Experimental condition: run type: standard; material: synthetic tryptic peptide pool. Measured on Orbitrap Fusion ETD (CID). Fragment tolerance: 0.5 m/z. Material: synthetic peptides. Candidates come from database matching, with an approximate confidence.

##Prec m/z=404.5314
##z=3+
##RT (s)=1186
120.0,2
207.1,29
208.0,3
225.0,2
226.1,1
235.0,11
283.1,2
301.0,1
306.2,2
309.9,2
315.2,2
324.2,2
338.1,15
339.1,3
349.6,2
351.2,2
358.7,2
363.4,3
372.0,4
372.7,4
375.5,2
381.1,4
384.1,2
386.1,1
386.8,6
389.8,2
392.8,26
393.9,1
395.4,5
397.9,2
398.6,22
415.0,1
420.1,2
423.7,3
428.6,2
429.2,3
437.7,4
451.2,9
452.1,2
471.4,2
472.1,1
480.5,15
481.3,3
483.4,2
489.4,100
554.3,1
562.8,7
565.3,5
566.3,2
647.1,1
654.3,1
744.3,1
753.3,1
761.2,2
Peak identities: 207.1 = a_2; 235.0 = b_2; 283.1 = y_4++; 315.2 = b_6-H2O++; 338.1 = y_2; 381.1 = b_7++; 398.6 = precursor-H2O+++; 437.7 = b_8++; 451.2 = y_3; 452.1 = y_3 isotope; 480.5 = y_8-H2O++ or y_8-NH3++; 489.4 = y_8++; 562.8 = y_9++; 565.3 = y_4; 566.3 = y_4 isotope; 761.2 = b_7
Call: SFSHSTNLYR
Est. probability: 0.99
Modified residues: none; Calculated monoisotopic mass: 1210.5731 Da; Matched intensity: 70%; Bonds covered: 5 of 9; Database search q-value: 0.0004; Order not fixed by the main ion series: S3-T6, Y9-R10